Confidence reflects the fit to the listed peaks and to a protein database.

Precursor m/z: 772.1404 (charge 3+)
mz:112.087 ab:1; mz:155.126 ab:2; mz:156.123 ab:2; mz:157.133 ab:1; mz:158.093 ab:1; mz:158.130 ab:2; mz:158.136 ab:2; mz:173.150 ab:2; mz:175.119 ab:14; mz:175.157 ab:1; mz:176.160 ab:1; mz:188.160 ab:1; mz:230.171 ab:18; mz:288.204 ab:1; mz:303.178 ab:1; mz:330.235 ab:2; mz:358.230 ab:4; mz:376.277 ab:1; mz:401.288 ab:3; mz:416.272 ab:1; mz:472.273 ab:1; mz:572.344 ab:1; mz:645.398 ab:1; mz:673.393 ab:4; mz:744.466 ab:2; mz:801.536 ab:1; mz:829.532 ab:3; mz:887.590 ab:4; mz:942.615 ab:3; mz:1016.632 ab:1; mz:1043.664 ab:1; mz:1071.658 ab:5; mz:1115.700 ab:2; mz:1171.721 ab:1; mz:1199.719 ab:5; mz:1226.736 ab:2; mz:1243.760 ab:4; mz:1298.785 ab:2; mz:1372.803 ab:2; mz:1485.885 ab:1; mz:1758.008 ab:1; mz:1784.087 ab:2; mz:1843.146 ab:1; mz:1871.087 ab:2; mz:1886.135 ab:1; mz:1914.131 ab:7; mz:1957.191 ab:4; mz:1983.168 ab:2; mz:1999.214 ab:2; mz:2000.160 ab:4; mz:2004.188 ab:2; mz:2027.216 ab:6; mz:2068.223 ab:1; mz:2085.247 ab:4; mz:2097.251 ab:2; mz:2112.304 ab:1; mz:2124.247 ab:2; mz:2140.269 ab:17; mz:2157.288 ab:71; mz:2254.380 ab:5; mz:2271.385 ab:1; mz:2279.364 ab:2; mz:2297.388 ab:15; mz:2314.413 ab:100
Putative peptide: [TMT6plex]-QNK[TMT6plex]LEQVEK[TMT6plex]ELLR, very high, 99%
Chemical formula: C94[13C]12H183N24[15N]3O29; Precursor mass error: +0.2 ppm; Share of listed intensity explained: 56%; Protein match: ATP synthase peripheral stalk subunit OSCP, mitochondrial (ATP5PO, P48047); Protein's organism: Homo sapiens
Ion assignments: 175.119 [y1], 288.204 [y2], 401.288 [y3], 887.590 [y5], 1016.632 [y6], 1115.700 [y7], 1243.760 [y8], 1372.803 [y9], 1485.885 [y10], 1843.146 [y11], 1957.191 [y12], 358.230 [b1], 472.273 [b2], 829.532 [b3], 942.615 [b4], 1071.658 [b5], 1199.719 [b6], 1298.785 [b7], 1914.131 [b10], 2027.216 [b11], 158.093 [y1-NH3], 1226.736 [y8-NH3], 330.235 [a1], 801.536 [a3], 1043.664 [a5], 1171.721 [a6], 1886.135 [a10], 1999.214 [a11], 2314.413 [prec], 112.087 [immonium R-NH3], 230.171 [whole tag]

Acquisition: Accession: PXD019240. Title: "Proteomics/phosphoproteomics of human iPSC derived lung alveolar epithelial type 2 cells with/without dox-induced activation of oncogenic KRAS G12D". The sample was obtained from Homo sapiens. Sample conditions: strain: iPSC line with NKX2-1 GFP and SFTPC tdTomato reporters; material: iPSC-derived alveolar epithelial type 2 cells; genotype: doxycycline-inducible KRAS G12D in AAVS1; extract: whole proteome; tmt mix: doxycycline vs vehicle. The digest was prepared with trypsin. Data acquired on Q Exactive HF-X. These are deconvoluted peaks, so an ion of higher charge, the precursor included, can appear at its 1+ m/z.